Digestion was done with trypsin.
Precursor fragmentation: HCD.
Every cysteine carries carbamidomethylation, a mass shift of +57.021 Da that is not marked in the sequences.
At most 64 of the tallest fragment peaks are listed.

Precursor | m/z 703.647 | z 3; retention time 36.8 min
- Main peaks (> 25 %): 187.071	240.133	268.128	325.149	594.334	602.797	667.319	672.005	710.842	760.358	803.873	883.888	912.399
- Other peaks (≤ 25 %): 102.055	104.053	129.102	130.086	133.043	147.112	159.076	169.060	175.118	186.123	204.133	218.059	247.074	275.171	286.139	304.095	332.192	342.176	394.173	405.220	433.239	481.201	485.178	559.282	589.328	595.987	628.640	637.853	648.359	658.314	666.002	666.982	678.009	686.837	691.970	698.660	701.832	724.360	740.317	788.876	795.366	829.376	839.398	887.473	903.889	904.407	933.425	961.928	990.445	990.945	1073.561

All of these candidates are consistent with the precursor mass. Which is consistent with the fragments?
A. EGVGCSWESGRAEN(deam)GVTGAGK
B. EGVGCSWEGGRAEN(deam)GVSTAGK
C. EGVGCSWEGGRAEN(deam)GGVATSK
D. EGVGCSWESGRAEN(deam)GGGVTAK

A fits best.

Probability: 0.99
Identified fragments: 102.06 a1+ | 129.10 y1-H2O+ | 130.09 y1-NH3+ | 133.04 imm C(cam) | 147.11 y1+ | 159.08 a2+ | 169.06 b2-H2O+ | 186.12 y2-H2O+ | 187.07 b2+ | 204.13 y2+ | 218.06 int GC | 268.13 b3-H2O+ | 275.17 y3+ | 286.14 b3+ | 325.15 b4-H2O+ | 332.19 y4+ | 433.24 y5+ | 485.18 b5-H2O+ | 559.28 y12++ | 589.33 y7+ | 602.80 y13++ | 658.31 y14-H2O++ | 667.32 y14++ | 760.36 y15++ | 795.37 y16-NH3++ | 803.87 y16++ | 883.89 y17++ | 903.89 y18-NH3++ | 912.40 y18++ | 961.93 y19++ | 990.45 y20++ | 990.95 y20++ isotope